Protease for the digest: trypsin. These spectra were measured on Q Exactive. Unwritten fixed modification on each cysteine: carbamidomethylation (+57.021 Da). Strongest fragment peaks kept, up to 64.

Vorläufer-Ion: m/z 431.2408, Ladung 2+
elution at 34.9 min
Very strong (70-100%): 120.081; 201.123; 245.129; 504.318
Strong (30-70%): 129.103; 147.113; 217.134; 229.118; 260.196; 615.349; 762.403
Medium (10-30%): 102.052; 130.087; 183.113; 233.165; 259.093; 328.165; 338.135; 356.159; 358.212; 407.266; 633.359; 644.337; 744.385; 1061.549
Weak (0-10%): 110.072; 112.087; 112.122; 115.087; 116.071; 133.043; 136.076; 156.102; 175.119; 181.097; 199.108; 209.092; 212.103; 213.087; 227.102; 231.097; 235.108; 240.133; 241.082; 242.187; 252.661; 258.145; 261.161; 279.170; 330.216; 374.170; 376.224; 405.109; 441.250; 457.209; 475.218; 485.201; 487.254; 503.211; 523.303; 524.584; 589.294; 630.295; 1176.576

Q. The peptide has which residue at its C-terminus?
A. Residue: lysine (K).

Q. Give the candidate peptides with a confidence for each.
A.
- VEEPFLK (very strong)

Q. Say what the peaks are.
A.
ion	m/z
a2	201.123
imm F	120.081
y4	504.318
internal PF	245.129
y1-H2O	129.103
internal PF-CO	217.134
y2	260.196
b2	229.118
y1	147.113
y5-H2O	615.349
y6	762.403
y3	407.266
y1-NH3	130.087
internal PFL	358.212
internal EE	259.093
y5	633.359
y6-H2O	744.385
internal EPF-H2O	356.159
internal FL-CO	233.165
y2-H2O	242.187
internal EPF	374.170
internal EP-H2O	209.092
internal EP	227.102
internal EE-CO	231.097
internal EE-H2O	241.082
internal EPFL	487.254
internal EEPF	503.211
internal EP-CO	199.108
y4^2	252.661
internal FL	261.161

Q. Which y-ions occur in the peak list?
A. y1, y2, y3, y4, y5 and y6.

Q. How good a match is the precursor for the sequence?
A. +3.1 ppm, based on a calculated m/z of 431.2395.

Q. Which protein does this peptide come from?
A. Serine hydroxymethyltransferase (glyA, S6A353, Treponema pedis), residues 136 to 142.

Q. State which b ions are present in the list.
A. b2.